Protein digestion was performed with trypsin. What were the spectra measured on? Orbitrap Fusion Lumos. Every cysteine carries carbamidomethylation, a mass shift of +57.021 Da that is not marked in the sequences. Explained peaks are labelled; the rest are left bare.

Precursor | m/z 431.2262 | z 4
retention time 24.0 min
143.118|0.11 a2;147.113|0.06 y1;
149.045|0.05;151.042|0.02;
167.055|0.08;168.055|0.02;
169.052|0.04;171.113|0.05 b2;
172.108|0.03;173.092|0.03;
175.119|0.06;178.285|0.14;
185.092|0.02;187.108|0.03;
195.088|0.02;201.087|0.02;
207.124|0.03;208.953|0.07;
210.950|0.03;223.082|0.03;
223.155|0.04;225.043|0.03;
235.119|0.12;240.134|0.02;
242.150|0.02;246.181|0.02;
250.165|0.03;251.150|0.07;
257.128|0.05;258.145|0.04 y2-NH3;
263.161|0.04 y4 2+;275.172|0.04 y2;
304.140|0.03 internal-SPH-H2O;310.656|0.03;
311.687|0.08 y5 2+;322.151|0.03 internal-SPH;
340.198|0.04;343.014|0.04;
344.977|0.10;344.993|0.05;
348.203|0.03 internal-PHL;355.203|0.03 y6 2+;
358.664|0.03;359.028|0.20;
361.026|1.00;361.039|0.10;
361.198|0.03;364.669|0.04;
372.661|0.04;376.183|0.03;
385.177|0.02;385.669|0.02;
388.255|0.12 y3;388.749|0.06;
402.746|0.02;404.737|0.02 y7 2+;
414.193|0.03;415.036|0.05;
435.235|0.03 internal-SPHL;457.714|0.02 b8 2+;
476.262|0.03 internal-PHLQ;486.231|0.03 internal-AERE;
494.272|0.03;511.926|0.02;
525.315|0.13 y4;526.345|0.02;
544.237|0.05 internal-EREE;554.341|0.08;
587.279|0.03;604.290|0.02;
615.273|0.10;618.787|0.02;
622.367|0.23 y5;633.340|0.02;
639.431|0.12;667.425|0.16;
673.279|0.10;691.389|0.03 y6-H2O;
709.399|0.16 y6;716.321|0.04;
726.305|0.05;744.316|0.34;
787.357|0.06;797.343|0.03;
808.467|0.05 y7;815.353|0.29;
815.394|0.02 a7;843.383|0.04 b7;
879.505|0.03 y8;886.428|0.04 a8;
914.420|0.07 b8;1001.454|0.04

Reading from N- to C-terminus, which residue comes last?
Lysine (K)

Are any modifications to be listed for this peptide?
None.

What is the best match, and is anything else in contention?
VAEREEEAVSPHLQK, 99%

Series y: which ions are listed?
y1, y2, y3, y4, y5, y6, y7 and y8.

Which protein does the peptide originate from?
Ribosomal large subunit pseudouridine synthase C (rluC, Q8X8J3), residues 73 to 87.